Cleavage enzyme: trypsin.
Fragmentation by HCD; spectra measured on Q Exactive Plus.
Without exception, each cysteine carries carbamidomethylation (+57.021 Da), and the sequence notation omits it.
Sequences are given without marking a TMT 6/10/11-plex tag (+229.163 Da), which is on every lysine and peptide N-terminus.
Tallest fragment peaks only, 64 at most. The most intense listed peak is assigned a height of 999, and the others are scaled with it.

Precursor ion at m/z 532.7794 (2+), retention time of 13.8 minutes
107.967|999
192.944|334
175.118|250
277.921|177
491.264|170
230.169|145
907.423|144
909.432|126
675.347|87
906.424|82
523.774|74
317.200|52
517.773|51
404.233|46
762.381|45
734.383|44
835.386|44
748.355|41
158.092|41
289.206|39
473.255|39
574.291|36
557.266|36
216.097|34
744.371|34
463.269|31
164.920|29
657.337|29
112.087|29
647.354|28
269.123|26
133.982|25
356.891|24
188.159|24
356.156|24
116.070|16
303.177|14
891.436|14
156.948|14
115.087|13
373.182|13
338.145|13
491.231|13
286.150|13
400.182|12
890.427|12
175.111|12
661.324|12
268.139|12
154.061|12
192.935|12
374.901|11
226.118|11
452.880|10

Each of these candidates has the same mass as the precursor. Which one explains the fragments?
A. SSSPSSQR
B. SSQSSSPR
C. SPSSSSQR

Choice A (SSSPSSQR). Matching b and y ions: 10 for A, 6 for B and 7 for C.

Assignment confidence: 0.99
Fragment ions:
- 175.118: y1
- 303.177: y2
- 574.291: y5
- 661.324: y6
- 748.355: y7
- 317.200: b1
- 404.233: b2
- 491.264: b3
- 675.347: b5
- 762.381: b6
- 158.092: y1-NH3
- 286.150: y2-NH3
- 373.182: y3-NH3
- 557.266: y5-NH3
- 473.255: b3-H2O
- 657.337: b5-H2O
- 744.371: b6-H2O
- 289.206: a1
- 463.269: a3
- 647.354: a5
- 734.383: a6
- 523.774: precursor-H2O++
- 400.182: internal PSSQ
- 112.087: imm(R-NH3)
- 230.169: tag ion